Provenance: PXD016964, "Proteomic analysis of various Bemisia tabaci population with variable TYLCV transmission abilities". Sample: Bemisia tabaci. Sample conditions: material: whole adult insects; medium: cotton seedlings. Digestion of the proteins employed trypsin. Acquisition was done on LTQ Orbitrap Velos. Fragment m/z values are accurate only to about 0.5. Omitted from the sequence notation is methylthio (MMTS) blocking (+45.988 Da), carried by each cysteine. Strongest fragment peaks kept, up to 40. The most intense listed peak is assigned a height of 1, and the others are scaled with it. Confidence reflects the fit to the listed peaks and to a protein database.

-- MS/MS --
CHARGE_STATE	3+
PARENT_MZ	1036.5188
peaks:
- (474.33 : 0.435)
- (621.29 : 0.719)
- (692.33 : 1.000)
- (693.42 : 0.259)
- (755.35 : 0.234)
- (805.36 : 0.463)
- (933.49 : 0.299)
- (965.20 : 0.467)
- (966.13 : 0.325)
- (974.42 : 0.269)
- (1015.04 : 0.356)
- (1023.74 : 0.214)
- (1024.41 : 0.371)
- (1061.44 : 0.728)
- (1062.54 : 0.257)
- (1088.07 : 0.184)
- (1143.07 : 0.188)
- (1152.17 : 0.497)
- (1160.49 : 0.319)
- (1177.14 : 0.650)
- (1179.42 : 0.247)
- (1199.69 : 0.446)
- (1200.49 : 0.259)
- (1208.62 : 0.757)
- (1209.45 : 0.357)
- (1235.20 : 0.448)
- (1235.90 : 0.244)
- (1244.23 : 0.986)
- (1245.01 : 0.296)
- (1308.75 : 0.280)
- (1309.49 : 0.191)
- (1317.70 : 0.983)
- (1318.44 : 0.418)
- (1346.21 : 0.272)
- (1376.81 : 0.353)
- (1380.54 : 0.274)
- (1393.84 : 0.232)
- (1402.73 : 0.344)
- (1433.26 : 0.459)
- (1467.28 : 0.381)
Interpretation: THTQDATPLTLGQEFSGYVQQIAFGIER (firm)
Share of listed intensity explained: 81% | Organism: Bemisia tabaci | Measured neutral mass: 3106.535 Da | Stretches of unproven order: T1-T7, P8-L11, G12-S16, G17-Y18
Interpreted peaks: y6 at 692.33; b23++ at 1244.23; b24++ at 1317.70; b22++ at 1208.62; y9 at 1061.44; y5 at 621.29; y21++ at 1177.14; b21++ at 1152.17; y17++ or b9 at 965.20; y7 at 805.36; b23-H2O++ at 1235.20; b22-H2O++ at 1199.69; y4 at 474.33; b27++ at 1467.28; b19++ at 1024.41; b19-H2O++ at 1015.04; b26++ at 1402.73; y10 at 1160.49; y8 at 933.49; b24-H2O++ at 1308.75; y12 at 1380.54; b25++ at 1346.21; b18++ at 974.42; y6 iso1 at 693.42; y9 iso1 at 1062.54; b11 at 1179.42; b7 at 755.35; b26-H2O++ at 1393.84; b21-H2O++ at 1143.07; b20++ at 1088.07